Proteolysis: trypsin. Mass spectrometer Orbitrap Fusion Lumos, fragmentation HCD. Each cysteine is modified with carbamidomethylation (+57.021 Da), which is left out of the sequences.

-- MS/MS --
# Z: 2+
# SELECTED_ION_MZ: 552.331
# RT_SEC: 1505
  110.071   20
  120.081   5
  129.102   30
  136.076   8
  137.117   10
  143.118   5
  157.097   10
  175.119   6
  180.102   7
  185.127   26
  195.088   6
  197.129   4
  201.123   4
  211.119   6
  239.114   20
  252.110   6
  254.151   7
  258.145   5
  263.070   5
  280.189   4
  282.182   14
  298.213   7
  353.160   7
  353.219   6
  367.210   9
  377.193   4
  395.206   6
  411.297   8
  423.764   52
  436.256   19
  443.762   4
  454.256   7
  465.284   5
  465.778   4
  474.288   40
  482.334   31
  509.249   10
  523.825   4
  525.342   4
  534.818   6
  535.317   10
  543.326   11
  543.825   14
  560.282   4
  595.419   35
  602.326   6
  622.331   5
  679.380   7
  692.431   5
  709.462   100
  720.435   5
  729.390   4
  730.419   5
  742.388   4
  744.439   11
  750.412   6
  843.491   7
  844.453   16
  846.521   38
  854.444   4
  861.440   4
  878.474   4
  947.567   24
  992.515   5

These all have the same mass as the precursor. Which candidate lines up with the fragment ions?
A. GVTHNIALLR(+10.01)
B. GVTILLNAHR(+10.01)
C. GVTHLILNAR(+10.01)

Option: A; peptide: GVTHNIALLR(+10.01). Series b and y, matched ions: 16 for A, 8 for B and 10 for C.

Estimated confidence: 99%
Marked peaks:
mz,ion
185.127,y1
298.213,y2
411.297,y3
482.334,y4
595.419,y5
709.462,y6
846.521,y7
423.764,y7^2
947.567,y8
474.288,y8^2
523.825,y9^2
157.097,b2
258.145,b3
395.206,b4
509.249,b5
622.331,b6
692.431,y6-17
465.284,y8-18^2
465.778,y8-17^2
377.193,b4-18
129.102,a2
367.210,a4
543.326,prec-18^2
543.825,prec-17^2
201.123,VT internal
211.119,TH-28 internal
239.114,TH internal
252.110,HN internal
353.160,THN internal
110.071,Imm-H